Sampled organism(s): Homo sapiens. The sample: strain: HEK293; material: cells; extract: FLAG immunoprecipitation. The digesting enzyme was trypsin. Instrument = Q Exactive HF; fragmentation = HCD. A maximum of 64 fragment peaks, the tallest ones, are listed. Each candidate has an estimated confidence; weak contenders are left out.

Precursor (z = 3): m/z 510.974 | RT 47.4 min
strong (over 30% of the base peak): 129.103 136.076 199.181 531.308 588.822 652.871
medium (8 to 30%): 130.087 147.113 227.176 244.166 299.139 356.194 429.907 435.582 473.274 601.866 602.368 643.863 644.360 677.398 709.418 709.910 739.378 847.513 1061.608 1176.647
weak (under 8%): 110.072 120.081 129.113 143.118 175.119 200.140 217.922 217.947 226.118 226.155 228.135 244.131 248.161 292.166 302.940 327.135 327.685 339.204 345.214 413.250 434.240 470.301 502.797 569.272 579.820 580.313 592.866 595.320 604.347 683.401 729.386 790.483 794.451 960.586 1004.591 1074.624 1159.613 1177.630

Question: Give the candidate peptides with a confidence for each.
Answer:
1) LLKDGPLYRLNTK, 99%

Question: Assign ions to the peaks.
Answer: y1-H2O 129.103, imm. R 129.113, y1-NH3 130.087, imm. Y 136.076, y1 147.113, a2 199.181, int LN-CO 200.140, b2 227.176, int LN 228.135, int KD 244.131, y2 248.161, y11+++ 435.582, b4 470.301, y12+++ 473.274, y8++ 502.797, y9++ 531.308, y10-H2O++ 579.820, y10-NH3++ 580.313, y10++ 588.822, y11-H2O++ 643.863, y11-NH3++ 644.360, y11++ 652.871, y12++ 709.418, y6 794.451, y8 1004.591, y9 1061.608, y10-NH3 1159.613, y10 1176.647
Another precursor seems to contribute: YYKNIGLGFKTPK/3 at m/z 510.29, with y2 244.166, b2 327.135, y3 345.214, b4 569.272, y6 677.398, b6 739.378, y7 790.483, y9 960.586